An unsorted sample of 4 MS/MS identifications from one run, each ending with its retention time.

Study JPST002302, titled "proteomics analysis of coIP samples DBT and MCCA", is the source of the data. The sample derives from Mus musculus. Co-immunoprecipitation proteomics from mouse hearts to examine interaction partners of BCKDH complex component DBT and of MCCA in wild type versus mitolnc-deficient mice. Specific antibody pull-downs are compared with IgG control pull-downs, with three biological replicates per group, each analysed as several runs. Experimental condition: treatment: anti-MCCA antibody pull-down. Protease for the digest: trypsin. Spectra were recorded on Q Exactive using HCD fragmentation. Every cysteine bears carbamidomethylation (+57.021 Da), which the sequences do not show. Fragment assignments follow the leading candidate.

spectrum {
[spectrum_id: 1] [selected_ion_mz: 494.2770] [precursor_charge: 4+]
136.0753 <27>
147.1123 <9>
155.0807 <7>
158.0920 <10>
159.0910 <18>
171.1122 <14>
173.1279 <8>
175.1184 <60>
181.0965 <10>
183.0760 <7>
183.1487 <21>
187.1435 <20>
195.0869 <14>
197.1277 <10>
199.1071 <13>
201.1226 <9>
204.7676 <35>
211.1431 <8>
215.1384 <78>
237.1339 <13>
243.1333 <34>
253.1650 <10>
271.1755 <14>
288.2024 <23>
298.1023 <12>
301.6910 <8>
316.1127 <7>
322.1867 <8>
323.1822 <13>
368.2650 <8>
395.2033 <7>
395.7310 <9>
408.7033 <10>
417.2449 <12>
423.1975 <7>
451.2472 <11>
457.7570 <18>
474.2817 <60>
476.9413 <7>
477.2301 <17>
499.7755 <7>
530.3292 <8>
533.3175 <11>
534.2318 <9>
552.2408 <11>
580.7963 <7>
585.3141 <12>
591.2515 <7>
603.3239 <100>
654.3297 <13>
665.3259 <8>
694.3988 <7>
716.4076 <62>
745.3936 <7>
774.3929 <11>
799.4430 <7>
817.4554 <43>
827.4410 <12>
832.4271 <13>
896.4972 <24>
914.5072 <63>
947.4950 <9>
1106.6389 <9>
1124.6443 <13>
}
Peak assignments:
| m/z | ion |
|---|---|
| 175.1184 | y(1) |
| 288.2024 | y(2) |
| 474.2817 | y(3) |
| 603.3239 | y(4) |
| 716.4076 | y(5) |
| 817.4554 | y(6) |
| 914.5072 | y(7) |
| 457.7570 | y(7) 2+ |
| 1124.6443 | y(9) |
| 243.1333 | b(2) |
| 665.3259 | b(6) |
| 947.4950 | b(9) |
| 158.0920 | y(1)-NH3 |
| 271.1755 | y(2)-NH3 |
| 585.3141 | y(4)-H2O |
| 799.4430 | y(6)-H2O |
| 896.4972 | y(7)-H2O |
| 1106.6389 | y(9)-H2O |
| 832.4271 | b(8)-H2O |
| 215.1384 | a(2) |
| 171.1122 | internal PT-CO |
| 181.0965 | internal PT-H2O |
| 183.1487 | internal PL-CO |
| 195.0869 | internal HG |
| 199.1071 | internal PT |
| 211.1431 | internal PL |
| 237.1339 | internal VH |
| 298.1023 | internal EAD-H2O |
| 316.1127 | internal EAD |
| 323.1822 | internal HGK |
| 423.1975 | internal ADVH |
| 159.0910 | imm. W |
Match: LEADVHGKPLPTIEWLR, firm, 99%
tR = 25.1 min

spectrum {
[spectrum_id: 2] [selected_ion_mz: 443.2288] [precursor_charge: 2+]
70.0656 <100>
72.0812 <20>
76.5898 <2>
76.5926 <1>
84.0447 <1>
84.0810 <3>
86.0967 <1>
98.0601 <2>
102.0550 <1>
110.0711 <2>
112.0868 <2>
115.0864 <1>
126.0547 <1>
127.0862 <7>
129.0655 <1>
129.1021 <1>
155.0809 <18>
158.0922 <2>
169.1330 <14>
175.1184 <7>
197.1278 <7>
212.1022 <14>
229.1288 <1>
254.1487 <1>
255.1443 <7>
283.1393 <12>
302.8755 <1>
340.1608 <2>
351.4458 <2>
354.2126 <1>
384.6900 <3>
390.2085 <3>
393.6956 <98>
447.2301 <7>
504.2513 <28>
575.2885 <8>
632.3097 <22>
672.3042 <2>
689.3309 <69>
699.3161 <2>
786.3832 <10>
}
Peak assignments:
| m/z | ion |
|---|---|
| 175.1184 | y(1) |
| 390.2085 | y(4) |
| 447.2301 | y(5) |
| 504.2513 | y(6) |
| 575.2885 | y(7) |
| 632.3097 | y(8) |
| 689.3309 | y(9) |
| 786.3832 | y(10) |
| 393.6956 | y(10) 2+ |
| 197.1278 | b(2) |
| 254.1487 | b(3) |
| 158.0922 | y(1)-NH3 |
| 229.1288 | y(2)-NH3 |
| 672.3042 | y(9)-NH3 |
| 384.6900 | y(10)-H2O 2+ |
| 169.1330 | a(2) |
| 127.0862 | internal PG-CO |
| 129.0655 | internal GA |
| 155.0809 | internal PG |
| 212.1022 | internal PGG |
| 283.1393 | internal PGGA |
| 340.1608 | internal PGGAG |
| 70.0656 | imm. P |
| 72.0812 | imm. V |
| 112.0868 | imm. R-NH3 |
Match: VPGGAGGGSAR, firm, 99%
tR = 5.2 min

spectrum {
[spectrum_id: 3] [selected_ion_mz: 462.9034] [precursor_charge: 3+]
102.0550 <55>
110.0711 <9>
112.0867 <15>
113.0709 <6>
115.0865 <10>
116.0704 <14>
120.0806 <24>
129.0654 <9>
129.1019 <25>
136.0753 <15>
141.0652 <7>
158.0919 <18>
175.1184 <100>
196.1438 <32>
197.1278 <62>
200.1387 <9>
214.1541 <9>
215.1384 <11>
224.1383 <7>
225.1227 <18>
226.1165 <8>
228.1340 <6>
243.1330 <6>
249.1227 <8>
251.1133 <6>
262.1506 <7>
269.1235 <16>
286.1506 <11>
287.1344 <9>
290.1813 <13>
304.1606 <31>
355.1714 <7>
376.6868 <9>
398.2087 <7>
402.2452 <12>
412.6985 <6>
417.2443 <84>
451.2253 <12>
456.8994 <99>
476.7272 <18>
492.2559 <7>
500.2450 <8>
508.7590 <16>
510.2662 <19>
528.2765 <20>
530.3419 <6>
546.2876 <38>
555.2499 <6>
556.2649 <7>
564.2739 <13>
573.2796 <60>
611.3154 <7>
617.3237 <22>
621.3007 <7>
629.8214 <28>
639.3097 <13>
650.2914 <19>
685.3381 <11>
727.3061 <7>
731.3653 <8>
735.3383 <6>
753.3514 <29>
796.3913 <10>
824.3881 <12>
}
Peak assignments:
| m/z | ion |
|---|---|
| 175.1184 | y(1) |
| 304.1606 | y(2) |
| 417.2443 | y(3) |
| 546.2876 | y(4) |
| 617.3237 | y(5) |
| 731.3653 | y(6) |
| 508.7590 | y(8) 2+ |
| 573.2796 | y(9) 2+ |
| 629.8214 | y(10) 2+ |
| 158.0919 | y(1)-NH3 |
| 286.1506 | y(2)-H2O |
| 287.1344 | y(2)-NH3 |
| 528.2765 | y(4)-H2O |
| 500.2450 | y(8)-NH3 2+ |
| 564.2739 | y(9)-H2O 2+ |
| 224.1383 | b(2)-H2O |
| 225.1227 | b(2)-NH3 |
| 510.2662 | b(4)-NH3 |
| 639.3097 | b(5)-NH3 |
| 753.3514 | b(6)-NH3 |
| 376.6868 | b(6)-H2O 2+ |
| 824.3881 | b(7)-NH3 |
| 412.6985 | b(7)-NH3 2+ |
| 476.7272 | b(8)-H2O 2+ |
| 214.1541 | a(2) |
| 456.8994 | parent-H2O 3+ |
| 215.1384 | internal LE-CO |
| 243.1330 | internal LE |
| 102.0550 | imm. E |
| 112.0867 | imm. R-NH3 |
Match: QLERENAELER, firm, 99%
tR = 8.9 min

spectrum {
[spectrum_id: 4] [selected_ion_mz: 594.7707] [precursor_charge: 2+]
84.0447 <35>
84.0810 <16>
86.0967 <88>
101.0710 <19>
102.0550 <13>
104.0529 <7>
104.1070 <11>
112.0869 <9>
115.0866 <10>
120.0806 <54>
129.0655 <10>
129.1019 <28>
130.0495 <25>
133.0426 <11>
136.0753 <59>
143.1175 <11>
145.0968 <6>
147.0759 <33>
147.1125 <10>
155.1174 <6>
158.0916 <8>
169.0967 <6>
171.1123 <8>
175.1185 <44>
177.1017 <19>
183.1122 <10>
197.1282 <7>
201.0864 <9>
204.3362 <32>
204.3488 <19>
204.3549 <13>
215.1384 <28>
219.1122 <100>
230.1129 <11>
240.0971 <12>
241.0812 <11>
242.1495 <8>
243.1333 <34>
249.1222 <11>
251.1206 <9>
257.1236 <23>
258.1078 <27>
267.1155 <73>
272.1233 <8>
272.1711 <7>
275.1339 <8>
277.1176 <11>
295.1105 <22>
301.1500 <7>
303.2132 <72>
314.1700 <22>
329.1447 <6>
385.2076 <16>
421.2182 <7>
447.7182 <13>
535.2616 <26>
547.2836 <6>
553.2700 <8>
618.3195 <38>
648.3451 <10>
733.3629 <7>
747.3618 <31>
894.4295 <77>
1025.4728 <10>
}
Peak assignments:
| m/z | ion |
|---|---|
| 175.1185 | y(1) |
| 303.2132 | y(2) |
| 547.2836 | y(4) |
| 618.3195 | y(5) |
| 747.3618 | y(6) |
| 894.4295 | y(7) |
| 447.7182 | y(7) 2+ |
| 1025.4728 | y(8) |
| 295.1105 | b(2) |
| 158.0916 | y(1)-NH3 |
| 301.1500 | y(5)-NH3 2+ |
| 267.1155 | a(2) |
| 84.0447 | imm. E-H2O |
| 84.0810 | imm. K-NH3 |
| 102.0550 | imm. E |
| 104.0529 | imm. M |
| 112.0869 | imm. R-NH3 |
| 120.0806 | imm. F |
| 136.0753 | imm. Y |
Match: YMFEAEDKR, firm, 99%
tR = 12.2 min